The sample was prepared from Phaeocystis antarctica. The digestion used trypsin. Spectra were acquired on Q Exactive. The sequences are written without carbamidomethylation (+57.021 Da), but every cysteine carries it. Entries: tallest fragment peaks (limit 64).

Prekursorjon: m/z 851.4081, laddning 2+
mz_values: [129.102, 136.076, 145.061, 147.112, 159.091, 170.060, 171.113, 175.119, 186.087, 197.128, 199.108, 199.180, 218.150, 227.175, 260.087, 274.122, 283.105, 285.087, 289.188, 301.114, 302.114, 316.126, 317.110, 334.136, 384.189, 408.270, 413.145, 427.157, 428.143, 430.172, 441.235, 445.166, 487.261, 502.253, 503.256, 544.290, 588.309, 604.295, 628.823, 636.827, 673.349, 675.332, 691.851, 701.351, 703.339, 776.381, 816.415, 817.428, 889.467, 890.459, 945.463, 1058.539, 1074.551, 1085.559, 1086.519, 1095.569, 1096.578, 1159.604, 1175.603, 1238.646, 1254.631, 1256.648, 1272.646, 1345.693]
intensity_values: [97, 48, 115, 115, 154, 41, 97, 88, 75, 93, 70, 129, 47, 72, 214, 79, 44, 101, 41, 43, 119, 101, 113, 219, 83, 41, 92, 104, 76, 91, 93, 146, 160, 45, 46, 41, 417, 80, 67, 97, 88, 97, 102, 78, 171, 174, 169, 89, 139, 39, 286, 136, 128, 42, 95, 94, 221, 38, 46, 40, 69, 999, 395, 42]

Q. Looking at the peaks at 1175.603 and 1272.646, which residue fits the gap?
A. The residue matching the gap of 97.043 is proline (P), residue mass 97.053.

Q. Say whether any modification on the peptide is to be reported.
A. None to report.

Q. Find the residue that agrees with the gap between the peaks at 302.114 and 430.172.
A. The peaks are 128.058 apart, matching glutamine (Q) with residue mass 128.059.

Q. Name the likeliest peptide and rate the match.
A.
1. WDQPTGQLTAADEAAK | secure, 99%

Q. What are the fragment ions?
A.
1272.65	y13
776.38	y8
159.09	imm W
889.47	y9
1074.55	y11
302.11	b2
147.11	y1
691.85	y14-H2O^2+
129.10	y1-H2O
675.33	y7
636.83	y13^2+
413.15	b3-NH3
430.17	b3
384.19	internal QPTG
604.30	y6
274.12	a2
1254.63	y13-H2O
218.15	y2
1175.60	y12
289.19	y3
Probably co-isolated: SGDGQPTLEIDTPTGGR/2 at m/z 850.91, with b2 145.06, y1 175.12, b3 260.09, b4 317.11, b5 445.17, y5 487.26, y6 588.31, y7 703.34, y9 945.46, y11 1159.60, y12 1256.65